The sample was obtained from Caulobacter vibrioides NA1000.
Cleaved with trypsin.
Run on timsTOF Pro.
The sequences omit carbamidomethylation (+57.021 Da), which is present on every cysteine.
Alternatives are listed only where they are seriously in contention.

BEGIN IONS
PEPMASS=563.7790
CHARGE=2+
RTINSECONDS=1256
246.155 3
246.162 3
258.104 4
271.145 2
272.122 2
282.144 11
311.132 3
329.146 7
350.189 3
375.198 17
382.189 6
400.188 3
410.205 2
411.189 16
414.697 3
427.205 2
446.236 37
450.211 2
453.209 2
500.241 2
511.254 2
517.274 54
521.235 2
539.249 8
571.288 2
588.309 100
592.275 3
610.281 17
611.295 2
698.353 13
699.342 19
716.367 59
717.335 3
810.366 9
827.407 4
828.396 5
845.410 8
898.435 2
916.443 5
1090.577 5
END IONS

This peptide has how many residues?
A total of 11 residues.

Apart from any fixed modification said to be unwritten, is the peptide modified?
Yes, specifically cyclisation to pyroglutamate on the N-terminus.

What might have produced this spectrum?
[-17.0265]-QVAEQAAAEAR
How sure: 0.99

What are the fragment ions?
y2+ +AR: 246.155
y3+ +E: 375.198
y4+ +A: 446.236
y5+ +A: 517.274
y6+ +A: 588.309
y7+ +Q: 716.367
y8+ +E: 845.410
y9+ +A: 916.443
b3+ +[-17.0265]-QVA: 282.144
b4+ +E: 411.189
b5+ +Q: 539.249
b6+ +A: 610.281
y5-NH3+: 500.241
y6-NH3+: 571.288
y7-H2O+: 698.353
y7-NH3+: 699.342
y8-H2O+: 827.407
y8-NH3++: 414.697
y9-H2O+: 898.435
y9-NH3++: 450.211
b5-H2O+: 521.235
b6-H2O+: 592.275
a5+: 511.254
internal AAE: 272.122
internal AEQ-H2O: 311.132
internal AEQ: 329.146

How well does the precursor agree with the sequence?
From the calculated m/z, 563.7780, an error of +1.8 ppm follows.

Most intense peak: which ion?
That peak, m/z 588.309, is y6+: the last 6 residues (AAAEAR), charge 1+.

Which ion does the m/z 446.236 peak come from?
m/z 446.236 is labelled y4+, which refers to the last 4 residues (AEAR), charge 1+.

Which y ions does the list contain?
y2, y3, y4, y5, y6, y7, y8 and y9.